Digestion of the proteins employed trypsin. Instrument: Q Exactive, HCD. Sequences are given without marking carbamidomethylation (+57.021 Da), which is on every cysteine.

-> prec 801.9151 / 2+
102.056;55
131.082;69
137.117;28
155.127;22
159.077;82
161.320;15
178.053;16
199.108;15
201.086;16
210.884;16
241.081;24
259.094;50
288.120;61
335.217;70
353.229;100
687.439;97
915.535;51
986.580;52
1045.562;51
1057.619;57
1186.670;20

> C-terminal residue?
K, lysine.

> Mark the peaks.
ion	m/z
y(1) +K[+8.0142]	155.127
y(3) +PT	353.229
y(6) +PTK[+8.0142]	687.439
y(9) +ADL	986.580
y(10) +A	1057.619
y(11) +E	1186.670
b(2) +SA	159.077
b(3) +E	288.120
y(1)-H2O	137.117
y(3)-H2O	335.217
a(2)	131.082
int PT	199.108
int AE	201.086
int EE-H2O	241.081
int EE	259.094
immonium E	102.056

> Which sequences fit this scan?
* SAEEEAADLPTK[+8.0142]PTK[+8.0142] | secure

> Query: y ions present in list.
y1, y3, y6, y9, y10 and y11.